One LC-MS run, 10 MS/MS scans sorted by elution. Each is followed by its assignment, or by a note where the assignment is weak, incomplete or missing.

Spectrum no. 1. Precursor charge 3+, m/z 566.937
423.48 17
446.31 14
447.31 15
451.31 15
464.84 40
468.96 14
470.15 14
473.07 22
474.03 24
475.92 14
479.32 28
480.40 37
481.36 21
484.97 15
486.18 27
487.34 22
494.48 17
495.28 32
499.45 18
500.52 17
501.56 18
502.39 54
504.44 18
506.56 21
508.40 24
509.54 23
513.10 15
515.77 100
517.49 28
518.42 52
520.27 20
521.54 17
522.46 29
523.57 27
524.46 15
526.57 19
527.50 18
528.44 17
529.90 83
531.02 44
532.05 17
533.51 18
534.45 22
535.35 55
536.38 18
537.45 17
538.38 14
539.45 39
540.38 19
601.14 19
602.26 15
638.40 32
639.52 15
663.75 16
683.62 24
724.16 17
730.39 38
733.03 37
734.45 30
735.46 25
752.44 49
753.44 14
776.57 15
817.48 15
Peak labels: [(480.40, "y4"), (638.40, "y6"), (752.44, "y7"), (484.97, "y9²⁺"), (730.39, "b6"), (817.48, "b7"), (474.03, "b8²⁺"), (683.62, "b12²⁺"), (733.03, "b13²⁺"), (776.57, "b14²⁺ or y14-H2O²⁺"), (639.52, "y6 M+1"), (753.44, "y7 M+1")]
Interpretation: KTQENESENSAFVSK isolated at M+1, high
PTMs: none
Monoisotopic mass: 1696.7904 Da
Protein: ABC transporter ATP binding protein (mhp023, Q602C7)
Organism: Mesomycoplasma hyopneumoniae
Neutral mass: 1697.789 Da (M+1 peak)

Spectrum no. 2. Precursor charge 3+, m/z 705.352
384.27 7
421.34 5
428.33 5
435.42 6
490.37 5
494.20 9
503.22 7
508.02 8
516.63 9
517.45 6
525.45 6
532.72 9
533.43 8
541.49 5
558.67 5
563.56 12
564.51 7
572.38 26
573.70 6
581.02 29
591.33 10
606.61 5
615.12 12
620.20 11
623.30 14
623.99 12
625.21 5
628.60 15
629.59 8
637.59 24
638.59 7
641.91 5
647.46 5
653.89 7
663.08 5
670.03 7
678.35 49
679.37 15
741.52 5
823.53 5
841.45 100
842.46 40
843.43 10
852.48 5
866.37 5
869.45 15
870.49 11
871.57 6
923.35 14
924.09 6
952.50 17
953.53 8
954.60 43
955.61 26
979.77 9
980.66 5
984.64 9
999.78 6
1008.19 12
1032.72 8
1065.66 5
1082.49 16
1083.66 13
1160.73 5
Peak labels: [(490.37, "y4"), (591.33, "y5"), (678.35, "y6"), (841.45, "y7"), (421.34, "y7²⁺"), (954.60, "y8"), (1082.49, "y9"), (623.30, "y10²⁺"), (923.35, "y15²⁺"), (979.77, "y16²⁺"), (1008.19, "y17²⁺"), (384.27, "b4"), (741.52, "b7"), (869.45, "b8"), (435.42, "b8²⁺"), (516.63, "b9²⁺"), (1160.73, "b10"), (581.02, "b10²⁺"), (637.59, "b11²⁺"), (984.64, "b17²⁺"), (852.48, "b8-NH3"), (508.02, "b9-H2O²⁺"), (679.37, "y6 M+1"), (842.46, "y7 M+1"), (955.61, "y8 M+1"), (1083.66, "y9 M+1")]
Interpretation: VGINKN[+0.9840]NQYQIYSTDIDK, low or VGINKNN[+0.9840]QYQIYSTDIDK, very low or VGIN[+0.9840]KNNQYQIYSTDIDK, very low or VGINKNNQ[+0.9840]YQIYSTDIDK, very low
Protein: P110 membrane protein (p110, Q600G1)
Organism: Mesomycoplasma hyopneumoniae
Neutral mass: 2113.034 Da

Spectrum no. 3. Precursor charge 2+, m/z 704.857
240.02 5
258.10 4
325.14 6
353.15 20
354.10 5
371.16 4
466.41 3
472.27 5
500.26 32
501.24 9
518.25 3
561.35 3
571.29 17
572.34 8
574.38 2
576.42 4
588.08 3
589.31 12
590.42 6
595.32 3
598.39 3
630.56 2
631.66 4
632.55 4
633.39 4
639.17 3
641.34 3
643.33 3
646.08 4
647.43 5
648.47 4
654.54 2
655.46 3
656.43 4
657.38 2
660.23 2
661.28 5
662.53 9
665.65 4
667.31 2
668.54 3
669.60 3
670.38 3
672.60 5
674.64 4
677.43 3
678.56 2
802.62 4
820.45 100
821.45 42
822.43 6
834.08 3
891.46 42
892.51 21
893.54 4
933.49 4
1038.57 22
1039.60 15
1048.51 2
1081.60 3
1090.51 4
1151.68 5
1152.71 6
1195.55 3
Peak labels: [(595.32, "y5"), (820.45, "y7"), (891.46, "y8"), (1038.57, "y9"), (1151.68, "y10"), (576.42, "y10²⁺"), (258.10, "b2"), (371.16, "b3"), (518.25, "b4"), (589.31, "b5"), (353.15, "b3-H2O"), (500.26, "b4-H2O"), (571.29, "b5-H2O"), (561.35, "a5"), (590.42, "b5 M+1"), (821.45, "y7 M+1"), (892.51, "y8 M+1"), (1039.60, "y9 M+1")]
Interpretation: EQIFAPQN[+0.9840]GYIK, high
PTMs: deamidation on N8
Monoisotopic mass: 1407.7034 Da
Protein: Pyrimidine-nucleoside phosphorylase (deoA, Q601A4)
Organism: Mesomycoplasma hyopneumoniae
Neutral mass: 1407.699 Da

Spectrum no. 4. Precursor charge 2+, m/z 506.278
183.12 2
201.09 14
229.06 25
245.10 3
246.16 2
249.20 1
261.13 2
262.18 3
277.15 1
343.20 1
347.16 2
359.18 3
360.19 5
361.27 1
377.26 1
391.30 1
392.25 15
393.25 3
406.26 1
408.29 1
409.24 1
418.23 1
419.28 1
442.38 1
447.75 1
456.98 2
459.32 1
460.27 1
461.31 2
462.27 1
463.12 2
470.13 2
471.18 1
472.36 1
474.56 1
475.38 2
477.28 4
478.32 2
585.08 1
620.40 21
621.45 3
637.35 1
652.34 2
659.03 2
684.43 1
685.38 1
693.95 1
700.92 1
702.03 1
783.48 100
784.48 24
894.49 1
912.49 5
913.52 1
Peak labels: [(360.19, "y3"), (620.40, "y5"), (783.48, "y6"), (912.49, "y7"), (456.98, "y7²⁺"), (229.06, "b2"), (201.09, "a2"), (477.28, "a4"), (392.25, "b3 or y6²⁺"), (361.27, "y3 M+1"), (621.45, "y5 M+1"), (784.48, "y6 M+1"), (913.52, "y7 M+1")]
Interpretation: VEYIFNVK, very high
PTMs: none
Monoisotopic mass: 1010.5437 Da
Protein: Large ribosomal subunit protein uL23 (rplW, Q601L3)
Organism: Mesomycoplasma hyopneumoniae
Neutral mass: 1010.541 Da

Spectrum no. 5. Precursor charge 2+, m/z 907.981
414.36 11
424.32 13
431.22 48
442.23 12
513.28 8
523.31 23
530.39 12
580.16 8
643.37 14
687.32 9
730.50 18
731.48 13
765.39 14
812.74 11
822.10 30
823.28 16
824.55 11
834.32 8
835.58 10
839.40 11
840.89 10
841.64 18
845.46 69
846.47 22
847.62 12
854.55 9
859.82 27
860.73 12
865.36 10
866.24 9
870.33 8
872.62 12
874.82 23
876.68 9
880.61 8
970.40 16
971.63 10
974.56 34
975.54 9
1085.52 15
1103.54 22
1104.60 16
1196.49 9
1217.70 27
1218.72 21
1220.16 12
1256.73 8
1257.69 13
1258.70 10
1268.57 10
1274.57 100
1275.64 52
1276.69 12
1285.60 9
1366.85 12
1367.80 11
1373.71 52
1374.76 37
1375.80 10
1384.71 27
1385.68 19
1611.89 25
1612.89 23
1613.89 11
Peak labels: [(431.22, "y4"), (530.39, "y5"), (643.37, "y6"), (730.50, "y7"), (845.46, "y8"), (974.56, "y9"), (1103.54, "y10"), (1217.70, "y11"), (1274.57, "y12"), (1373.71, "y13"), (687.32, "y13²⁺"), (765.39, "y15²⁺"), (822.10, "y16²⁺"), (872.62, "y17²⁺"), (442.23, "b5"), (970.40, "b10"), (1085.52, "b11"), (1285.60, "b13"), (1384.71, "b14"), (1611.89, "b16"), (424.32, "b5-H2O"), (523.31, "b6-H2O"), (1268.57, "b13-NH3"), (513.28, "y5-NH3 or a6"), (1257.69, "a13 or y12-NH3"), (846.47, "y8 M+1"), (975.54, "y9 M+1"), (1104.60, "y10 M+1"), (1218.72, "y11 M+1"), (1275.64, "y12 M+1"), (1374.76, "y13 M+1"), (1385.68, "b14 M+1"), (1612.89, "b16 M+1")]
Interpretation: ATIGVVGNEEN[+0.9840]SLVNIGK, very high
PTMs: deamidation on N11
Monoisotopic mass: 1813.9422 Da
Protein: Large ribosomal subunit protein uL2 (rplB, Q601L2)
Organism: Mesomycoplasma hyopneumoniae
Neutral mass: 1813.947 Da

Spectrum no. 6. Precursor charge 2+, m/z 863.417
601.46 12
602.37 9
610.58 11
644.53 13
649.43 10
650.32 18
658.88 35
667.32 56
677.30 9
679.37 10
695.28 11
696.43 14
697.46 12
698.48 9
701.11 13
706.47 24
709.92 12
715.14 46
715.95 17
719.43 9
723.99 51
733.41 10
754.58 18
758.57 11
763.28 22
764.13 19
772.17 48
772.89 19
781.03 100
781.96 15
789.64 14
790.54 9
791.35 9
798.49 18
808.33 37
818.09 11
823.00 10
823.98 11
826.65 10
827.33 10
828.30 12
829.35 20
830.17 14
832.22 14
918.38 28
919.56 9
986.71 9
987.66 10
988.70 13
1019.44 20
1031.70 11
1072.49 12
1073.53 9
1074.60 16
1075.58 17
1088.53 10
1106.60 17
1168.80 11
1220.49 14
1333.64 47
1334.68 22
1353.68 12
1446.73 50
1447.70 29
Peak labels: [(918.38, "y9"), (1353.68, "y13"), (695.28, "b6"), (808.33, "b7"), (1019.44, "b10"), (1106.60, "b11"), (1220.49, "b12"), (1333.64, "b13"), (1446.73, "b14"), (723.99, "b14²⁺"), (781.03, "b15²⁺"), (677.30, "b6-H2O"), (791.35, "b7-NH3"), (1088.53, "b11-H2O"), (667.32, "a6 or b13²⁺"), (919.56, "y9 M+1"), (1334.68, "b13 M+1"), (1447.70, "b14 M+1")]
Interpretation: NEEGQHLGPGSNILNF, very high
PTMs: none
Monoisotopic mass: 1724.8118 Da
Protein: Oligopeptide transport system permease protein (oppB, Q601N3)
Organism: Mesomycoplasma hyopneumoniae
Neutral mass: 1724.819 Da

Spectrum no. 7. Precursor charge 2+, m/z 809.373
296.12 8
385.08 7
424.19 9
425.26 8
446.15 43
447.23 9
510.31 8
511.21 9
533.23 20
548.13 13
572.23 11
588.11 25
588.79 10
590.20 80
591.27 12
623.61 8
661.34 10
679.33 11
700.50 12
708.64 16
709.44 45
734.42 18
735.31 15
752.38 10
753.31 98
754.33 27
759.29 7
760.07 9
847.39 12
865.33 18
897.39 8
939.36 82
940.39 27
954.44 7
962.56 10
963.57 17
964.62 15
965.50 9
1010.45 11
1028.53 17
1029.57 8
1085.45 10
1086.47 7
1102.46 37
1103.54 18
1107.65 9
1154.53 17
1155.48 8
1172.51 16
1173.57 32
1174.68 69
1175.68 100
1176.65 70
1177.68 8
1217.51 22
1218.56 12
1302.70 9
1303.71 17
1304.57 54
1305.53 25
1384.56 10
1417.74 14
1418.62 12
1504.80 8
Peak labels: [(446.15, "y4"), (533.23, "y5"), (590.20, "y6"), (753.31, "y7"), (939.36, "y8"), (1102.46, "y9"), (1217.51, "y10"), (1304.57, "y11"), (1417.74, "y12"), (709.44, "y12²⁺"), (1504.80, "y13"), (679.33, "b6"), (865.33, "b7"), (1028.53, "b8"), (1085.45, "b9"), (1172.51, "b10"), (1384.56, "b12"), (572.23, "y6-H2O"), (296.12, "b3-H2O"), (661.34, "b6-H2O"), (847.39, "b7-H2O"), (1010.45, "b8-H2O"), (1154.53, "b10-H2O"), (447.23, "y4 M+1"), (591.27, "y6 M+1"), (754.33, "y7 M+1"), (940.39, "y8 M+1"), (1029.57, "b8 M+1"), (1086.47, "b9 M+1"), (1103.54, "y9 M+1"), (1218.56, "y10 M+1"), (1305.53, "y11 M+1"), (1418.62, "y12 M+1")]
Interpretation: ISLSDYWYGSPN[+0.9840]SK, high
PTMs: deamidation on N12
Monoisotopic mass: 1616.7359 Da
Neutral mass: 1616.731 Da

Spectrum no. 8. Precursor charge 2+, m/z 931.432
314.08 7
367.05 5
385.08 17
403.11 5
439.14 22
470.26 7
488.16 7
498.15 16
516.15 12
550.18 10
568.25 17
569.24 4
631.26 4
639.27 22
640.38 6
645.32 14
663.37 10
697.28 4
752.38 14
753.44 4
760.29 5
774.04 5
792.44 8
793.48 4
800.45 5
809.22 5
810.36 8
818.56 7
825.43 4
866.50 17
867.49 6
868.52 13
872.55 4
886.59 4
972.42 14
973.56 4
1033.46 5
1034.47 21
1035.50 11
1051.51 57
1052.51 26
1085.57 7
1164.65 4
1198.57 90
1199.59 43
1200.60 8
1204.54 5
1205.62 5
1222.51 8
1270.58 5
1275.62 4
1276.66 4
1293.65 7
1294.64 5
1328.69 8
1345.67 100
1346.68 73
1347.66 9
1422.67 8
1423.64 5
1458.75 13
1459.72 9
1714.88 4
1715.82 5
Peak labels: [(439.14, "y3"), (568.25, "y4"), (639.27, "y5"), (752.38, "y6"), (866.50, "y7"), (1051.51, "y9"), (1198.57, "y10"), (1345.67, "y11"), (1458.75, "y12"), (403.11, "b4"), (516.15, "b5"), (663.37, "b6"), (810.36, "b7"), (1222.51, "b11"), (1293.65, "b12"), (1422.67, "b13"), (550.18, "y4-H2O"), (1033.46, "y9-H2O"), (1034.47, "y9-NH3"), (1328.69, "y11-NH3"), (314.08, "b3-H2O"), (385.08, "b4-H2O"), (498.15, "b5-H2O"), (645.32, "b6-H2O"), (792.44, "b7-H2O"), (1204.54, "b11-H2O"), (1275.62, "b12-H2O"), (1276.66, "b12-NH3"), (488.16, "a5"), (569.24, "y4 M+1"), (640.38, "y5 M+1"), (753.44, "y6 M+1"), (793.48, "b7-H2O M+1"), (867.49, "y7 M+1"), (1035.50, "y9-NH3 M+1"), (1052.51, "y9 M+1"), (1199.59, "y10 M+1"), (1294.64, "b12 M+1"), (1346.68, "y11 M+1"), (1423.64, "b13 M+1"), (1459.72, "y12 M+1")]
Interpretation: EDSAIFFQGNLAEYEK isolated at M+1, high
PTMs: none
Monoisotopic mass: 1859.8578 Da
Protein: ABC transporter ATP binding protein (mhp171, Q601N1)
Organism: Mesomycoplasma hyopneumoniae
Neutral mass: 1860.849 Da (M+1 peak)

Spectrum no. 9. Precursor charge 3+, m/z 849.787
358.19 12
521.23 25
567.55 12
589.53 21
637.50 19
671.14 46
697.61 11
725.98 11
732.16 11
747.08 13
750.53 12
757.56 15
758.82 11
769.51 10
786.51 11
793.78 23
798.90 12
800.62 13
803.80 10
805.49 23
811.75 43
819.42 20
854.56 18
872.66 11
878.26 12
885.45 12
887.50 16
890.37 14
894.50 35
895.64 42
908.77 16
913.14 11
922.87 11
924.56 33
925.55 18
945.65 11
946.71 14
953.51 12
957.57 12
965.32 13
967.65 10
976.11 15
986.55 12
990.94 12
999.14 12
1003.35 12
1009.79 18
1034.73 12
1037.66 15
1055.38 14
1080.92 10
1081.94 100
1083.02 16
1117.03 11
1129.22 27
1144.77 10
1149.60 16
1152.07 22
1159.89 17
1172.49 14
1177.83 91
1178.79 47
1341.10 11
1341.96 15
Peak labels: [(637.50, "y5"), (750.53, "y6"), (924.56, "y8"), (1037.66, "y9"), (811.75, "y14²⁺"), (895.64, "y16²⁺"), (1081.94, "y19²⁺"), (757.56, "b7"), (854.56, "b8"), (999.14, "b19²⁺"), (946.71, "b18-H2O²⁺"), (1177.83, "b22-H2O²⁺"), (1129.22, "b21²⁺ or y20-H2O²⁺")]
Interpretation: GTLLPFQPANLENNLSSLSLFDR isolated at M+1, high
PTMs: none
Monoisotopic mass: 2545.3177 Da
Protein: Lipoprotein (mhp436, Q600L9)
Organism: Mesomycoplasma hyopneumoniae
Neutral mass: 2546.339 Da (M+1 peak)

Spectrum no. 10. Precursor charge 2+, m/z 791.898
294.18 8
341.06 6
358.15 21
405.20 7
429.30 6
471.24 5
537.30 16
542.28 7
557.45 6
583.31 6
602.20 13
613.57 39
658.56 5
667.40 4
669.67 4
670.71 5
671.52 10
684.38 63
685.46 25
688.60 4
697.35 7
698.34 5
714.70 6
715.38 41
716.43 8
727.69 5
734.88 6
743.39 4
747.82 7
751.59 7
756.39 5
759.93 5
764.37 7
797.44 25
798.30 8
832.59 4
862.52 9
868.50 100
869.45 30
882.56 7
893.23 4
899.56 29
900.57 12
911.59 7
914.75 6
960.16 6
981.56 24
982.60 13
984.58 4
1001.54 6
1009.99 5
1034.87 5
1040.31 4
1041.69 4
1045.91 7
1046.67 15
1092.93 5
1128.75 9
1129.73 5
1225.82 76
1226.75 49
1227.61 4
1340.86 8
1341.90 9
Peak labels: [(294.18, "y2"), (537.30, "y4"), (684.38, "y5"), (797.44, "y6"), (868.50, "y7"), (981.56, "y8"), (1128.75, "y9"), (1225.82, "y10"), (613.57, "y10²⁺"), (1340.86, "y11"), (358.15, "b4"), (602.20, "b6"), (715.38, "b7"), (899.56, "b9"), (1046.67, "b10"), (405.20, "y3-H2O"), (667.40, "y5-NH3"), (341.06, "b4-NH3"), (697.35, "b7-H2O"), (882.56, "b9-NH3"), (685.46, "y5 M+1"), (716.43, "b7 M+1"), (798.30, "y6 M+1"), (869.45, "y7 M+1"), (900.57, "b9 M+1"), (982.60, "y8 M+1"), (1129.73, "y9 M+1"), (1226.75, "y10 M+1")]
Interpretation: GANDPFLAIFNEFK, very high
PTMs: none
Monoisotopic mass: 1581.7827 Da
Protein: Surface lipoprotein (p65, Q5ZZN0)
Organism: Mesomycoplasma hyopneumoniae
Neutral mass: 1581.781 Da

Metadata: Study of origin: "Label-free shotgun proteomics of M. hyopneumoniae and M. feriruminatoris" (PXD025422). The study covers Mesomycoplasma hyopneumoniae 232 and Mycoplasma feriruminatoris. Sample conditions: strain: 232; material: cells; medium: Hayflick medium without glucose with 0.5% sodium pyruvate; time: 48 h growth. Protease for the digest: trypsin. Note that the data were acquired on LTQ Orbitrap Velos with CID fragmentation. Fragment tolerance: 0.5 m/z.